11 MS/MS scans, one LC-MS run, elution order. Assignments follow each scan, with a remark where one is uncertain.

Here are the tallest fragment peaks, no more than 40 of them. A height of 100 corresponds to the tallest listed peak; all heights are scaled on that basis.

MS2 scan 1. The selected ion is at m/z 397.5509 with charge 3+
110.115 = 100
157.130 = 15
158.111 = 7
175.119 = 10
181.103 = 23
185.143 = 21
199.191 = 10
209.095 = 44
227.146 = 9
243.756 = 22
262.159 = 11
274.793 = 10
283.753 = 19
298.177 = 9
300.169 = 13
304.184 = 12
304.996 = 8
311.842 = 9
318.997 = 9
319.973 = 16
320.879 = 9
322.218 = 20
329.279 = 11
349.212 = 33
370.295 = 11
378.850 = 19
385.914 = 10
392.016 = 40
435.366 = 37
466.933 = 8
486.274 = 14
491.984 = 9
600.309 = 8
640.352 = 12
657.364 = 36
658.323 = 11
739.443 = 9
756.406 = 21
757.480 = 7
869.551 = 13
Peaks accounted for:
| m/z | ion |
|---|---|
| 175.119 | y1 +R |
Candidate sequences: {"HAILVGNHSSR": "weak"}

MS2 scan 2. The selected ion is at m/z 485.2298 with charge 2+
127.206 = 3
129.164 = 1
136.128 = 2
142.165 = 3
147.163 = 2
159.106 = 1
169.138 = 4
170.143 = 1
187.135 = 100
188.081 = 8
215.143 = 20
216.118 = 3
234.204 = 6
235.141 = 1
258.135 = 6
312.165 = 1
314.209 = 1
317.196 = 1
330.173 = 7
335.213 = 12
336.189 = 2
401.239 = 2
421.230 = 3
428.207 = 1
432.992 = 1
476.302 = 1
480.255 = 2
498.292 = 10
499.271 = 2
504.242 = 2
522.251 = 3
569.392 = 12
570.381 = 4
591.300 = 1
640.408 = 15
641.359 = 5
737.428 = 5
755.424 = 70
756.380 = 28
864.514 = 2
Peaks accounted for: -
Candidate sequences: {"DVDAAYTSK": "weak"}

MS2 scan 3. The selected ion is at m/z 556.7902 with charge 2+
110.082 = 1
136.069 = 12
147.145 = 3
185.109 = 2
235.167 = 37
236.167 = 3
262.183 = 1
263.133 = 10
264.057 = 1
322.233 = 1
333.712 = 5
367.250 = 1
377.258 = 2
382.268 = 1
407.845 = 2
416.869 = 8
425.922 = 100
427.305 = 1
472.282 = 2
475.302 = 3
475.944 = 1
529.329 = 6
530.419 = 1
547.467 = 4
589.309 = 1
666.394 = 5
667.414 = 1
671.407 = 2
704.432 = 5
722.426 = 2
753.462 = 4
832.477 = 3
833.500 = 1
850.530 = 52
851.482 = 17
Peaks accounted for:
| m/z | ion |
|---|---|
| 472.282 | y4 |
Candidate sequences: {"YVPSHGPLDK": "weak"}

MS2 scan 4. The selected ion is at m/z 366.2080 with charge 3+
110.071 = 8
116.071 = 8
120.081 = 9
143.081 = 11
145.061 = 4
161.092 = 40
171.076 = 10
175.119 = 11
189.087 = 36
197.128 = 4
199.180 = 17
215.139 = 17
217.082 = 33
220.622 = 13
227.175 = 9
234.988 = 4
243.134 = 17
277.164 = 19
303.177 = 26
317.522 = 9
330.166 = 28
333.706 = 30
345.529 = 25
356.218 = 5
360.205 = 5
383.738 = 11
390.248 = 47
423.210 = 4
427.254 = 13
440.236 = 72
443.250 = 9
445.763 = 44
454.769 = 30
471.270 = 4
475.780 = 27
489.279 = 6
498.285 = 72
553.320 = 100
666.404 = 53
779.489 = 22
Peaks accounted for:
| m/z | ion |
|---|---|
| 175.119 | y1 +R |
| 303.177 | y2 +Q |
| 440.236 | y3 +H |
| 220.622 | y3^2 |
| 553.320 | y4 +L |
| 277.164 | y4^2 |
| 666.404 | y5 +I |
| 333.706 | y5^2 |
| 779.489 | y6 +L |
| 390.248 | y6^2 |
| 454.769 | y7^2 +E |
| 498.285 | y8^2 +S |
| 189.087 | b2 +TS |
| 423.210 | y3-NH3 |
| 445.763 | y7-H2O^2 |
| 489.279 | y8-H2O^2 |
| 171.076 | b2-H2O |
| 161.092 | a2 |
| 360.205 | p-H2O^3 |
| 199.180 | int(LI-CO) |
| 215.139 | int(EL-CO) |
| 217.082 | int(SE) |
| 227.175 | int(LI) |
| 243.134 | int(EL) |
| 330.166 | int(SEL) |
| 356.218 | int(ELI) |
| 443.250 | int(SELI) |
| 110.071 | Imm-H |
Candidate sequences: {"TSELILHQR": "very strong"}

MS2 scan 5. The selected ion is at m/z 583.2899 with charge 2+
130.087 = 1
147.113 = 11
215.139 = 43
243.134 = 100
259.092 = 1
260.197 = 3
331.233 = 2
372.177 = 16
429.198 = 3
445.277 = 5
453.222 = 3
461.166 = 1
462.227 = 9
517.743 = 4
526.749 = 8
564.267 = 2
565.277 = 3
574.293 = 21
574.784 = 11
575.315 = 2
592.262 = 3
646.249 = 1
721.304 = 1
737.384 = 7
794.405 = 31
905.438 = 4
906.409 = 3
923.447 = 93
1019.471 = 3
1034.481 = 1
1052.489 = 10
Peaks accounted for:
| m/z | ion |
|---|---|
| 147.113 | y1 +K |
| 260.197 | y2 +I |
| 331.233 | y3 +A |
| 445.277 | y4 +N |
| 737.384 | y6 +YE |
| 794.405 | y7 +G |
| 923.447 | y8 +E |
| 462.227 | y8^2 |
| 1052.489 | y9 +E |
| 526.749 | y9^2 |
| 243.134 | b2 +LE |
| 372.177 | b3 +E |
| 429.198 | b4 +G |
| 592.262 | b5 +Y |
| 721.304 | b6 +E |
| 1019.471 | b9 +NAI |
| 130.087 | y1-NH3 |
| 905.438 | y8-H2O |
| 453.222 | y8-H2O^2 |
| 1034.481 | y9-H2O |
| 517.743 | y9-H2O^2 |
| 215.139 | a2 |
| 564.267 | a5 |
| 259.092 | int(EE) |
Candidate sequences: {"LEEGYENAIK": "very strong"}

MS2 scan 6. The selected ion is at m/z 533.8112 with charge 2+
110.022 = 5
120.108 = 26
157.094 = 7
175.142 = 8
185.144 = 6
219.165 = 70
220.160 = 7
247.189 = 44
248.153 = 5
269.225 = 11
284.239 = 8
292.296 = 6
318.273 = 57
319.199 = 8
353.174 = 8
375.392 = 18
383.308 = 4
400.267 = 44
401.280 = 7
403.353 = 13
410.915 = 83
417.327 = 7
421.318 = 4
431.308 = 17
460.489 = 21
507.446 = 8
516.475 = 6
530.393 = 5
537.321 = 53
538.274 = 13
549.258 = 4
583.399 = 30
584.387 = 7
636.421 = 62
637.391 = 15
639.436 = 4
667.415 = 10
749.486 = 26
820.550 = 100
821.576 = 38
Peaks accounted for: -
Candidate sequences: {"FVAIVHPQR": "weak"}

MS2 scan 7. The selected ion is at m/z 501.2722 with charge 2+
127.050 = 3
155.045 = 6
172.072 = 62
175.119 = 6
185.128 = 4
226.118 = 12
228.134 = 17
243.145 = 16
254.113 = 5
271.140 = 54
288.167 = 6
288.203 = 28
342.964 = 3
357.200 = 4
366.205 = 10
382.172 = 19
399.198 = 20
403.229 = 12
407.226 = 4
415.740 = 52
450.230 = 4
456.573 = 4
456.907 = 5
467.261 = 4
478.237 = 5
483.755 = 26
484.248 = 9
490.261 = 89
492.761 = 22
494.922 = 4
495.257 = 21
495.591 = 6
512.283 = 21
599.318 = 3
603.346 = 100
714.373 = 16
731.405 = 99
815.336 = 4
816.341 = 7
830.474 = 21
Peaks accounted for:
| m/z | ion |
|---|---|
| 175.119 | y1 +R |
| 288.203 | y2 +L |
| 403.229 | y3 +D |
| 490.261 | y4 +S |
| 603.346 | y5 +I |
| 731.405 | y6 +Q |
| 366.205 | y6^2 |
| 830.474 | y7 +V |
| 415.740 | y7^2 |
| 172.072 | b2 +GN |
| 271.140 | b3 +V |
| 399.198 | b4 +Q |
| 512.283 | b5 +I |
| 599.318 | b6 +S |
| 714.373 | y6-NH3 |
| 357.200 | y6-H2O^2 |
| 407.226 | y7-NH3^2 |
| 155.045 | b2-NH3 |
| 254.113 | b3-NH3 |
| 382.172 | b4-NH3 |
| 495.257 | b5-NH3 |
| 243.145 | a3 |
| 492.761 | p-NH3^2 |
| 228.134 | int(VQ) |
Candidate sequences: {"GNVQISDLR": "very strong"}

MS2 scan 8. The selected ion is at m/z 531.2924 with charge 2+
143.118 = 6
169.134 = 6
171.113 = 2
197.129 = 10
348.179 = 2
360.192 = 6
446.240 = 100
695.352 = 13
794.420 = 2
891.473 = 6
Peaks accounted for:
| m/z | ion |
|---|---|
| 695.352 | y5 |
| 348.179 | y5^2 |
| 794.420 | y6 +V |
| 891.473 | y7 +P |
| 446.240 | y7^2 |
| 171.113 | b2 +GI |
| 143.118 | a2 |
| 169.134 | int(PV-CO) |
| 197.129 | int(PV) |
| 360.192 | int(PVY) |
Candidate sequences: {"GIPVYPYPR": "strong"}

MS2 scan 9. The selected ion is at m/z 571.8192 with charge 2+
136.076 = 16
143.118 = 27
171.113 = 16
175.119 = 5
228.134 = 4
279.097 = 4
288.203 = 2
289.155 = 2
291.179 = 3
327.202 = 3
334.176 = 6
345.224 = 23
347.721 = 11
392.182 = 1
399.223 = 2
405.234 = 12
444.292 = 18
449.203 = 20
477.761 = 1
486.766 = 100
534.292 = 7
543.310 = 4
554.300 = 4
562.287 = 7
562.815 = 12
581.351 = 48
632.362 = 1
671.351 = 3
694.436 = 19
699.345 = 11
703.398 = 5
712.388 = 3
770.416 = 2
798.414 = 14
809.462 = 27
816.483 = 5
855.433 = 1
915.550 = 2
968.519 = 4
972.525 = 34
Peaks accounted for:
| m/z | ion |
|---|---|
| 175.119 | y1 +R |
| 288.203 | y2 +L |
| 345.224 | y3 +G |
| 444.292 | y4 +V |
| 581.351 | y5 +H |
| 291.179 | y5^2 |
| 694.436 | y6 +I |
| 347.721 | y6^2 |
| 809.462 | y7 +D |
| 405.234 | y7^2 |
| 972.525 | y8 +Y |
| 486.766 | y8^2 |
| 543.310 | y9^2 +I |
| 171.113 | b2 +GI |
| 334.176 | b3 +Y |
| 449.203 | b4 +D |
| 562.287 | b5 +I |
| 699.345 | b6 +H |
| 798.414 | b7 +V |
| 855.433 | b8 +G |
| 968.519 | b9 +L |
| 477.761 | y8-H2O^2 |
| 143.118 | a2 |
| 534.292 | a5 |
| 671.351 | a6 |
| 770.416 | a7 |
| 562.815 | p-H2O^2 |
| 279.097 | int(YD) |
| 392.182 | int(IYD) |
| 136.076 | Imm-Y |
Candidate sequences: {"GIYDIHVGLR": "very strong"}

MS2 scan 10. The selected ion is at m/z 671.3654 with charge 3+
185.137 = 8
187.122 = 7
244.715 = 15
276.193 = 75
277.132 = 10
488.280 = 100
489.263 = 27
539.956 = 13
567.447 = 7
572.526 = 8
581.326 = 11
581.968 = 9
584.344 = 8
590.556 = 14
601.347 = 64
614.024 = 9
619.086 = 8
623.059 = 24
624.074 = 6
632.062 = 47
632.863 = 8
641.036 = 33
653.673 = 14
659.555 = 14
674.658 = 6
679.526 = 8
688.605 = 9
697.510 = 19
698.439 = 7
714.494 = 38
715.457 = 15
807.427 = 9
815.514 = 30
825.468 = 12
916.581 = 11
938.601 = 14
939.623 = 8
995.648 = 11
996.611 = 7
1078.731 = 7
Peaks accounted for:
| m/z | ion |
|---|---|
| 807.427 | b8-H2O |
| 489.263 | b10-H2O^2 |
Candidate sequences: {"EGFLHLGALGTTTLLPDTR": "weak"}

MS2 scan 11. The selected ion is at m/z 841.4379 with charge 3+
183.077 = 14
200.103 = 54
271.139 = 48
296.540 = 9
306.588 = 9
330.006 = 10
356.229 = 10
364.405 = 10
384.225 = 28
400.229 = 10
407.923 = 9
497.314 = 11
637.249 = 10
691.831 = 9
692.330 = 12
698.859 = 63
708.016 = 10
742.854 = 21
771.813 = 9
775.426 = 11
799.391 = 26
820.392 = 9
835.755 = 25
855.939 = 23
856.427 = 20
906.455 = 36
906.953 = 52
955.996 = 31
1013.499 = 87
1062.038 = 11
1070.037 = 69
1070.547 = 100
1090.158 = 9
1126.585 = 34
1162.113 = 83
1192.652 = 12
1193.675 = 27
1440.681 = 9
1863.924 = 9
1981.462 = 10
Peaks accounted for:
| m/z | ion |
|---|---|
| 742.854 | y13^2 |
| 799.391 | y14^2 +L |
| 855.939 | y15^2 +L |
| 906.455 | y16^2 +T |
| 955.996 | y17^2 +V |
| 1013.499 | y18^2 +D |
| 1070.037 | y19^2 +L |
| 1126.585 | y20^2 +L |
| 1162.113 | y21^2 +A |
| 200.103 | b2 +AQ |
| 271.139 | b3 +A |
| 384.225 | b4 +L |
| 497.314 | b5 +L |
| 183.077 | b2-NH3 |
| 356.229 | a4 |
| 835.755 | p-NH3^3 |
| 906.953 | y16^2 13C |
| 1070.547 | y19^2 13C |
Candidate sequences: {"AQALLDVTLLDINDHAPAFNQSR": "strong"}

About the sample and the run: Conditions of this sample: run type: standard. The peptide ions were fragmented by HCD. The sample consists of synthetic peptides.